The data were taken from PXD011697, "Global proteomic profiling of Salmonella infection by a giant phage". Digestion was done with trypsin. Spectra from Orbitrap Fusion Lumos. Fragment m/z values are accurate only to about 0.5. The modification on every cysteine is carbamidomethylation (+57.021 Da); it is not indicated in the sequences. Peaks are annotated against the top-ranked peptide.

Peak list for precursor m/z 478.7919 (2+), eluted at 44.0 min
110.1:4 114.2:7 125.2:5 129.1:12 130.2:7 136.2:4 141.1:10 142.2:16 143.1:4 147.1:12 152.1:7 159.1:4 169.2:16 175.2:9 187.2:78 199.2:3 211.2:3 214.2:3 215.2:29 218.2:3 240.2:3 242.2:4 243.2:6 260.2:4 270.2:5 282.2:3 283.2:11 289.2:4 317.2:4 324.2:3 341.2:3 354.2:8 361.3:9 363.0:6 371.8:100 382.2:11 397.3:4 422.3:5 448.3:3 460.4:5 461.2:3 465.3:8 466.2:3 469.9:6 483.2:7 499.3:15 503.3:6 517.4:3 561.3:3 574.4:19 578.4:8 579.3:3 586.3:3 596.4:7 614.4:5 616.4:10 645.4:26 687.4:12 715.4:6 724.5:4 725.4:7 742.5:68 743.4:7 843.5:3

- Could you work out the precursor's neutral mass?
  Result 955.569 Da; calc: (m/z − 1.00728) × 2.

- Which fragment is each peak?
  y(1)+ = 147.1, y(2)+ = 260.2, y(3)+ = 361.3, y(4)+ = 460.4, y(5)+ = 574.4, y(6)+ = 645.4, y(7)+ = 742.5, y(7)++ = 371.8, y(8)+ = 843.5, y(8)++ = 422.3, b(2)+ = 215.2, b(6)+ = 596.4, y(1)-H2O+ = 129.1, y(2)-H2O+ = 242.2, y(2)-NH3+ = 243.2, y(7)-H2O+ = 724.5, y(7)-NH3+ = 725.4, b(6)-H2O+ = 578.4, a(2)+ = 187.2, y(7)+ iso1 = 743.4

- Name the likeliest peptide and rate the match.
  {"LTPANVTLK": "99%"}